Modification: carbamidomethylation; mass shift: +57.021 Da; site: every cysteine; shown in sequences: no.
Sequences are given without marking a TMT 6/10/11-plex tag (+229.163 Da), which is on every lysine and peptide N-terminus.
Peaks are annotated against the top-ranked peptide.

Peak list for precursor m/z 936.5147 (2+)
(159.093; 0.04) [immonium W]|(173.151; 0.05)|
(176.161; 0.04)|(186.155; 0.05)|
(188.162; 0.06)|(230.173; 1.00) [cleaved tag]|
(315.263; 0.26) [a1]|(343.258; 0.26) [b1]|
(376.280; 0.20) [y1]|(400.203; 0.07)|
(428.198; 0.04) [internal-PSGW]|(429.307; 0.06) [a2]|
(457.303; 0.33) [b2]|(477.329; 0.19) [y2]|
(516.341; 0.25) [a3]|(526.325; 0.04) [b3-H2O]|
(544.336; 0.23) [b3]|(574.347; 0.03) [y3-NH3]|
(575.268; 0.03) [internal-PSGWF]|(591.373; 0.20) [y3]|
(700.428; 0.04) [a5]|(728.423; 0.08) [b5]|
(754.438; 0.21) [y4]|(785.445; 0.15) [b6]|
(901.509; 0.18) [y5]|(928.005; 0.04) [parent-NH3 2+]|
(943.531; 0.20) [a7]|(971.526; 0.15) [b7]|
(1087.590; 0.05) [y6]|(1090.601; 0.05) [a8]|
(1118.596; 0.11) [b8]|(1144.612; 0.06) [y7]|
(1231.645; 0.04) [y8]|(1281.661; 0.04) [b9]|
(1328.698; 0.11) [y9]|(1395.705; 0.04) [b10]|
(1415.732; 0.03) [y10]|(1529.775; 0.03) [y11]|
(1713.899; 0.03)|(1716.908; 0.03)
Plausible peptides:
* INSPSGWFYNTK - confident
Chemical formula: C82[13C]8H132N18[15N]2O23
Theoretical neutral mass: 1870.9983 Da
Share of listed intensity explained: 94%
Protein match: Sulfite reductase, dissimilatory-type alpha subunit (Dhaf_0252, B8G0Q1)
Taxon: Desulfitobacterium hafniense
Precursor neutral mass: 1871.015 Da

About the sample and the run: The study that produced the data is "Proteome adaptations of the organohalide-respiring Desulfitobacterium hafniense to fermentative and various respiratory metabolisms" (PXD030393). Sample from Desulfitobacterium hafniense DCB-2. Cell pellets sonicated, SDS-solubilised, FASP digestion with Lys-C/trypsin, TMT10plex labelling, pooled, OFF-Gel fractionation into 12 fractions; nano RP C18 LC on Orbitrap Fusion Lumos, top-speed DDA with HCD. Experimental condition: strain: DCB-2; material: cells; extract: OFF-Gel peptide fraction; fraction: 12. Enzymatic digestion was performed using trypsin. Which instrument and fragmentation? Orbitrap Fusion Lumos and HCD.